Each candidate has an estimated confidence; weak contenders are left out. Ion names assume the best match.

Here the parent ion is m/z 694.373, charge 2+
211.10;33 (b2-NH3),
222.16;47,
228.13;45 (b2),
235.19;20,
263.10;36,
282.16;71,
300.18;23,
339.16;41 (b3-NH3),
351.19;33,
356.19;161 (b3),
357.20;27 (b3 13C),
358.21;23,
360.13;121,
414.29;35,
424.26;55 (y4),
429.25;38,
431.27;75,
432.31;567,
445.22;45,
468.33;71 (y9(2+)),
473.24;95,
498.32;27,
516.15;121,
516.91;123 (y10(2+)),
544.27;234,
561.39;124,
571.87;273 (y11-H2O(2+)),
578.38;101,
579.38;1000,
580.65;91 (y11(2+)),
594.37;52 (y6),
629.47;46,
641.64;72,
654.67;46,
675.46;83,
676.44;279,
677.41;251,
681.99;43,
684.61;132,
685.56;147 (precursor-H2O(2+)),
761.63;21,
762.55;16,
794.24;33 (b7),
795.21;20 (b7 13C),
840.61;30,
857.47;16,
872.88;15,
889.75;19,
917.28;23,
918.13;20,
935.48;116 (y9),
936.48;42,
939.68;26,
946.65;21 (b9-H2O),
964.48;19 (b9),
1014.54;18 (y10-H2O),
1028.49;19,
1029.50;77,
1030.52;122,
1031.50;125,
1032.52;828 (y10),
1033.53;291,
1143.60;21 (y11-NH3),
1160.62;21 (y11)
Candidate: LNQPPEDGISSVK[Label:2H(4)]
Estimated confidence: more likely than not, 80%
Measured neutral mass: 1386.731 Da

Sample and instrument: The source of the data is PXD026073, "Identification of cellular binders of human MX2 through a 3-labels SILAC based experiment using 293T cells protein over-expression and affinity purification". The sample comes from Homo sapiens. Sample conditions: strain: 293T; material: cell lysate; extract: streptavidin affinity purification. Proteolysis: trypsin. Tandem mass spectra were obtained on LTQ Orbitrap Velos. MS2 resolution: low (0.5 m/z tolerance).